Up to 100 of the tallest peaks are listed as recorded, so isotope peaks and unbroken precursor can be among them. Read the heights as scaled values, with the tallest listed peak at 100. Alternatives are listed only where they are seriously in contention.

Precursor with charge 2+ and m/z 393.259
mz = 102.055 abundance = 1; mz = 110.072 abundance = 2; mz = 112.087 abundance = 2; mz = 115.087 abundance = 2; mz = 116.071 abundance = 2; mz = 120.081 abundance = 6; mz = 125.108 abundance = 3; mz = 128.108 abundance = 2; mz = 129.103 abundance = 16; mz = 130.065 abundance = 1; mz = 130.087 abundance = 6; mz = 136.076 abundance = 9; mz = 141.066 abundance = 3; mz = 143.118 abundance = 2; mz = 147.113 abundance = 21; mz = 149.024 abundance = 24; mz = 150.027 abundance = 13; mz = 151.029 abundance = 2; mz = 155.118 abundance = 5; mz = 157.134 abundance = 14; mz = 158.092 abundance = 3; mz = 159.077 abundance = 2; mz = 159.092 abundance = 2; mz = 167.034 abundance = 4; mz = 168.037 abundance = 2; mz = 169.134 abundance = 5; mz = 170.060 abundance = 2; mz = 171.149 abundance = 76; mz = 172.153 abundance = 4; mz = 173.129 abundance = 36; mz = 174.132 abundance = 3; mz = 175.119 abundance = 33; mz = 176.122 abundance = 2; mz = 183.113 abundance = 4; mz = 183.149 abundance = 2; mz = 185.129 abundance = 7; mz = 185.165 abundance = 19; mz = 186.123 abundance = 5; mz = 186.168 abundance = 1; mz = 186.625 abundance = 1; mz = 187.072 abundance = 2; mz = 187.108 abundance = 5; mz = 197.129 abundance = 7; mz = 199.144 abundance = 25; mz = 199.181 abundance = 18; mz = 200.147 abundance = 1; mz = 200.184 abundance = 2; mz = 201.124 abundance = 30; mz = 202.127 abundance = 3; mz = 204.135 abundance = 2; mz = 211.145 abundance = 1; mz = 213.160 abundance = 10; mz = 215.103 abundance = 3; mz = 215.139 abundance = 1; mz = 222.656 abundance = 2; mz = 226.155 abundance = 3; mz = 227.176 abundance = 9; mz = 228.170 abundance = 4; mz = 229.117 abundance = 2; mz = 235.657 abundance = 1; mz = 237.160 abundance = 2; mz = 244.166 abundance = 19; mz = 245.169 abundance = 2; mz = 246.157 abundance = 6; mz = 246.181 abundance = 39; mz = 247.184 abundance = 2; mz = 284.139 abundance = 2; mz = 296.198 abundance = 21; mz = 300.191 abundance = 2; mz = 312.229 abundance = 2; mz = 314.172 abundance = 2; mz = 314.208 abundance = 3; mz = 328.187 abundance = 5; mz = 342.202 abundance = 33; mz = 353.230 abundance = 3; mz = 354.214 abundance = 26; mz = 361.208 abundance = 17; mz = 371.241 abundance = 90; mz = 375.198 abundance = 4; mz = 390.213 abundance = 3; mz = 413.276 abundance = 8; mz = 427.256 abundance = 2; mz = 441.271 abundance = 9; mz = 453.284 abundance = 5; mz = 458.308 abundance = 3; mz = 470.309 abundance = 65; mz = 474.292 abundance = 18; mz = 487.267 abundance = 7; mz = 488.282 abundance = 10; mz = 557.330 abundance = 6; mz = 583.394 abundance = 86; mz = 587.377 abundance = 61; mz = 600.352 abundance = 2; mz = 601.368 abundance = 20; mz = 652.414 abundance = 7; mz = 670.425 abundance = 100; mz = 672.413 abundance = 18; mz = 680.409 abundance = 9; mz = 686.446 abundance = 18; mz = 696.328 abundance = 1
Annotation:
171.15	a2
587.38	y5
246.18	y2
342.20	internal ILD
199.14	b2
147.11	y1
474.29	y4
686.45	y6
361.21	y3
129.10	y1-H2O
441.27	internal VILD
130.09	y1-NH3
328.19	internal LDV
172.15	a2 13C
228.17	y2-H2O
247.18	y2 13C
312.23	b3
200.15	b2 13C
Match: VVILDVK (high)
Modified residues: none
Formula: C37H68N8O10
Calculated monoisotopic mass: 784.5058 Da
Explained intensity: 29%
Bonds covered: 6 of 6
From protein: Eukaryotic release factor 3, putative (Tb11.02.4030, Q385F3)
Location: 587-593
Organism: Trypanosoma brucei

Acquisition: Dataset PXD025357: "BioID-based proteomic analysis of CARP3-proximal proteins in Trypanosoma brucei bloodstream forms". Sample from Trypanosoma brucei. The protease here was trypsin. Spectrometer: Q Exactive. Processing: isotope clusters collapsed and converted to charge 1; other peaks left as measured.